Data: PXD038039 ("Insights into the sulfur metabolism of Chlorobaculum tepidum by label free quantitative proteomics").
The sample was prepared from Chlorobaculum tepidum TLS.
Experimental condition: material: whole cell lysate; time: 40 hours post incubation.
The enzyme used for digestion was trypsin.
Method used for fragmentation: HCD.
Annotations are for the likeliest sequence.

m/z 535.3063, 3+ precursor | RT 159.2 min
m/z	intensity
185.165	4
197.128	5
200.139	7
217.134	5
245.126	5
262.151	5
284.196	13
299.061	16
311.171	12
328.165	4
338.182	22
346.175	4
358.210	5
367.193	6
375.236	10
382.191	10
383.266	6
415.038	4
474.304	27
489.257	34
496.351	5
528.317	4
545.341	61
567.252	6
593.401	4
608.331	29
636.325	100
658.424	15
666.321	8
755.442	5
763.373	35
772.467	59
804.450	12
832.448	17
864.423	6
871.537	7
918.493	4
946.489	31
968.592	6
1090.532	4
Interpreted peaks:
- 262.151: y2 +SR
- 375.236: y3 +L
- 474.304: y4 +V
- 545.341: y5 +A
- 658.424: y6 +I
- 772.467: y7 +N
- 871.537: y8 +V
- 968.592: y9 +P
- 489.257: b4
- 636.325: b5 +F
- 367.193: b6 2+ +P
- 832.448: b7 +V
- 946.489: b8 +N
- 245.126: y2-NH3
- 358.210: y3-NH3
- 528.317: y5-NH3
- 755.442: y7-NH3
- 608.331: a5
- 804.450: a7
- 918.493: a8
- 197.128: PV internal
- 284.196: IAV internal
- 311.171: PVN internal
Sequence: RFANFPVNIAVLSR - high, 99%
Mods: none | Formula: C74H118N22O18 | Matched intensity: 76% | Protein match: Transcription-repair-coupling factor (mfd, Q8KEN4) | Taxon: Chlorobaculum tepidum | Neutral mass: 1602.897 Da | Stretches of unproven order: R1-N4, S13-R14